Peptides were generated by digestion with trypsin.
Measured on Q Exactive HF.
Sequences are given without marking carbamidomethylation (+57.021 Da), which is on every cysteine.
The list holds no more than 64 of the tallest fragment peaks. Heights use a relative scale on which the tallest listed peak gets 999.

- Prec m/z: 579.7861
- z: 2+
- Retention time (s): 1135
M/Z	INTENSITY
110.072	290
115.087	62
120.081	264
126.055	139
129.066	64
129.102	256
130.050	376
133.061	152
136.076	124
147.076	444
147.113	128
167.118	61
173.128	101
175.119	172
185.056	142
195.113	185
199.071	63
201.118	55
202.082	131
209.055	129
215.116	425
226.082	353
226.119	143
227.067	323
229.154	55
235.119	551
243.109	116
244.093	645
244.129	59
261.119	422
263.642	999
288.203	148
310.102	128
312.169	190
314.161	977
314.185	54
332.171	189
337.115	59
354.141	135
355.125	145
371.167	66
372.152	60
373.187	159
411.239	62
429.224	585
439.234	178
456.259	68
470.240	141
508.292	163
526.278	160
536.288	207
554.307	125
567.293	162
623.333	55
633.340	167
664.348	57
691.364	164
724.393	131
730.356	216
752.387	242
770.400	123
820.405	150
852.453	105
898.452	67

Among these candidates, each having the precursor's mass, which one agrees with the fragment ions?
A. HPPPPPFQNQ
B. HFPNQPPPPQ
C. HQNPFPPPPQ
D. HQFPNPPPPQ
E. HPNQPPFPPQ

HPPPPPFQNQ (A).

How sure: high, 99%
Explained peaks: 110.072 -> imm. H | 120.081 -> imm. F | 129.066 -> y1-18 | 130.050 -> y1-17 | 147.076 -> y1 | 167.118 -> int(PP-28) | 195.113 -> int(PP) | 235.119 -> b2 | 243.109 -> y2-18 | 244.093 -> y2-17 | 261.119 -> y2 | 263.642 -> b5^2 | 312.169 -> b6^2 | 314.161 -> b3-18 | 332.171 -> b3 | 371.167 -> y3-18 | 372.152 -> y3-17 | 373.187 -> int(PFQ) | 429.224 -> b4 | 439.234 -> int(PPPF) | 470.240 -> int(PPFQ) | 526.278 -> b5 | 536.288 -> int(PPPPF) | 567.293 -> int(PPPFQ) | 623.333 -> b6 | 633.340 -> int(PPPPPF) | 664.348 -> int(PPPPFQ) | 730.356 -> y6 | 752.387 -> b7-18 | 770.400 -> b7 | 898.452 -> b8